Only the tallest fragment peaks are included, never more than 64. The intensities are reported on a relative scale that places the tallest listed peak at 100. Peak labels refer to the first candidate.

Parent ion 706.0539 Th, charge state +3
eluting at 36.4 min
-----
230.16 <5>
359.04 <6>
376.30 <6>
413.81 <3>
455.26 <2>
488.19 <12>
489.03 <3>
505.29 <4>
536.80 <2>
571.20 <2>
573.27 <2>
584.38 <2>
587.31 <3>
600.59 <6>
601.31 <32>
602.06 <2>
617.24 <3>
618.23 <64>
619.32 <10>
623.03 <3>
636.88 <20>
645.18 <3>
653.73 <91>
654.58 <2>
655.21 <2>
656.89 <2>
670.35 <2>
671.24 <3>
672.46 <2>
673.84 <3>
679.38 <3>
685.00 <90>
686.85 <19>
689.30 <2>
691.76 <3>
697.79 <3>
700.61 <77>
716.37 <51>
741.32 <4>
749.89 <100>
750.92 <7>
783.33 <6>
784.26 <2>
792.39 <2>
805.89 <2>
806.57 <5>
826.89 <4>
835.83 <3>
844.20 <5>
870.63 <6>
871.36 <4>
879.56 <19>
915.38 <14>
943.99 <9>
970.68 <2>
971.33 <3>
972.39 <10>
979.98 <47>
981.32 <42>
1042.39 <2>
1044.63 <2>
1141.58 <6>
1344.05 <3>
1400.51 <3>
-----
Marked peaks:
b5(2+): 488.19
b7(2+): 601.31
b4: 618.23
b4 iso1: 619.32
b8(2+): 636.88
b9-H2O(2+): 691.76
y4: 716.37
y9(2+): 749.89
y11-H2O(2+): 826.89
y11(2+): 835.83
y12(2+) or b10(2+): 879.56
y6: 915.38
y8: 1141.58
Assignment: (+229.16)-ESGDK(+229.16)PEAQK(+229.16)PNE
Chance of being right: 99%
Modified residues: a TMT 6/10/11-plex tag on the N-terminus, a TMT 6/10/11-plex tag on K5 and a TMT 6/10/11-plex tag on K10
Chemical formula: C82[13C]12H153N20[15N]3O31
Theoretical neutral mass: 2115.1416 Da
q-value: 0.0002
Protein match: Hypoxia up-regulated protein 1 (Hyou1, Q9JKR6)
Organism: Mus musculus
Measured neutral mass: 2115.140 Da
Order taken from the database: E1-S2, G3-D4, P6-E7, K10-E13

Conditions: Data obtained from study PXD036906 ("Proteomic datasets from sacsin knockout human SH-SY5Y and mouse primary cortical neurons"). The sample originates from Mus musculus. Digest: trypsin. The fragmentation method was CID. Low-resolution MS/MS; allow 0.5 m/z on fragment masses.